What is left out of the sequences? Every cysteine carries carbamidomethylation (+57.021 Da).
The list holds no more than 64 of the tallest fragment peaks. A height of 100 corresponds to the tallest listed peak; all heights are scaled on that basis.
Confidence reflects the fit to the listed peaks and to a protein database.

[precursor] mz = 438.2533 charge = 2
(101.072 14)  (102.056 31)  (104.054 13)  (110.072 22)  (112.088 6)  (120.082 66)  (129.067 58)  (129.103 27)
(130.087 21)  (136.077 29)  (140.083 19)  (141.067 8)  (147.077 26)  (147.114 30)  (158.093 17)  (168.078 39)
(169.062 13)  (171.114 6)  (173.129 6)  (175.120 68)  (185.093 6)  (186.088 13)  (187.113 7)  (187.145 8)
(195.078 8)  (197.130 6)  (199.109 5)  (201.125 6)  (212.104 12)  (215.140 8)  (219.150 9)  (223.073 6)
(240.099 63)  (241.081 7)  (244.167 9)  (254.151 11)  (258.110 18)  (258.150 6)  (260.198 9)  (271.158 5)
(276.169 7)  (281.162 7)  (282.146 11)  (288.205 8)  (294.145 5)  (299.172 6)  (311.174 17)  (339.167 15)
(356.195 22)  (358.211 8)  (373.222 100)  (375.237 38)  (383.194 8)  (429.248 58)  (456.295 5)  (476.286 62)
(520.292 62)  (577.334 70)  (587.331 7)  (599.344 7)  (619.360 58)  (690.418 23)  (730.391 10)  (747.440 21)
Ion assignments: {"175.120": "y1", "288.205": "y2", "375.237": "y3", "476.286": "y4", "577.334": "y5", "690.418": "y6", "747.440": "y7", "186.088": "b2", "299.172": "b3", "358.211": "y3-NH3", "168.078": "b2-H2O", "169.062": "b2-NH3", "281.162": "b3-H2O", "282.146": "b3-NH3", "383.194": "b4-NH3", "101.072": "a1", "158.093": "a2", "429.248": "parent-H2O++", "112.088": "imm. R-NH3"}
Likeliest peptide: QGLTTSLR
Estimated probability: 0.99
Other possibilities: none
Modified residues: none
Monoisotopic mass: 874.4872 Da
Precursor mass error: +5.5 ppm
Intensity explained: 36%
Cleavages seen: 7 of 7
Observed mass: 874.492 Da
Stretches of unproven order: none

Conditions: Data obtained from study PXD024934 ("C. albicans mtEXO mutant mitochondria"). The analysed material came from Candida albicans. Sample conditions: material: isolated mitochondria; extract: FASP trypsin digest. The proteins had been digested by trypsin. How were the spectra acquired? On LTQ Orbitrap Elite, using HCD.